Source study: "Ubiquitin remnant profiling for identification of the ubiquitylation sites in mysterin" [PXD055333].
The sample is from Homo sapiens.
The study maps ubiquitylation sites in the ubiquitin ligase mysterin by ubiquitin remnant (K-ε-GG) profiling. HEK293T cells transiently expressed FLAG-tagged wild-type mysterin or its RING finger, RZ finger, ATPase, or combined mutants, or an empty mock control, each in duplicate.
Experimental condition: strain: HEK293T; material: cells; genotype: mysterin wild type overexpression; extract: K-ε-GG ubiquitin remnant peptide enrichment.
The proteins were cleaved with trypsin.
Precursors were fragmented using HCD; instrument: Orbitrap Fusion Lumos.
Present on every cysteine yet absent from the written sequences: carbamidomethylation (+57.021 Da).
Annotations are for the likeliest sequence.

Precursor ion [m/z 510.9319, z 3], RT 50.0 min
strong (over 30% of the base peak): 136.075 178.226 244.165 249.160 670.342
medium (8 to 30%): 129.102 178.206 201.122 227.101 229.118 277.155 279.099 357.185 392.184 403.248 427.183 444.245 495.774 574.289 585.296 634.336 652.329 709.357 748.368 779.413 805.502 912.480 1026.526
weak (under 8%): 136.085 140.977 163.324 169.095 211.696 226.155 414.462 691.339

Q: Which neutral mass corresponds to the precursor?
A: Neutral mass: 1529.774 Da; formula: (m/z − 1.00728) × 3.

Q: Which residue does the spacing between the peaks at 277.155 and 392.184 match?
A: The two peaks differ by 115.029; this matches aspartate (D), residue mass 115.027.

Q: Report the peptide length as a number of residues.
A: Length: 12 residues.

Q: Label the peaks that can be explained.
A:
ion	m/z
y2	244.17
y4	444.25
y6	670.34
y7	912.48
y8	1026.53
y11 2+	709.36
b2	277.16
b3	392.18
y1-H2O	129.10
y2-H2O	226.16
y6-H2O	652.33
a2	249.16
internal DL-CO	201.12
internal PE	227.10
internal DL	229.12
internal YD	279.10
internal PEAE	427.18
internal DLNK(gg)	585.30
imm(Y)	136.08

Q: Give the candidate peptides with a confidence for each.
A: IYDLNK(gg)PEAEPK, probability 0.99